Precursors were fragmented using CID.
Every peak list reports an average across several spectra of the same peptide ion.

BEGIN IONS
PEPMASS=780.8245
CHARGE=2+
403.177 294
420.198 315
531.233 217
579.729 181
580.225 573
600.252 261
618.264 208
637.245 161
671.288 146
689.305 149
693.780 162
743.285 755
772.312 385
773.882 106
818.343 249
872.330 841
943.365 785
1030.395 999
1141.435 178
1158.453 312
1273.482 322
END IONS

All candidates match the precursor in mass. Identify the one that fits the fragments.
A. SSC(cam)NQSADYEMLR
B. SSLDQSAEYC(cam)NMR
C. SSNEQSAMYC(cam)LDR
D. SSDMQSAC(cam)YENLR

B fits best.

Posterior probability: 99%
Peaks accounted for: 403.177 [b4] | 420.198 [y3] | 531.233 [b5] | 579.729 [y9++] | 580.225 [y4] | 600.252 [b6-H2O] | 618.264 [b6] | 637.245 [y10++] | 671.288 [b7-H2O] | 689.305 [b7] | 693.780 [y11++] | 743.285 [y5] | 818.343 [b8] | 872.330 [y6] | 943.365 [y7] | 1030.395 [y8] | 1141.435 [b10] | 1158.453 [y9] | 1273.482 [y10]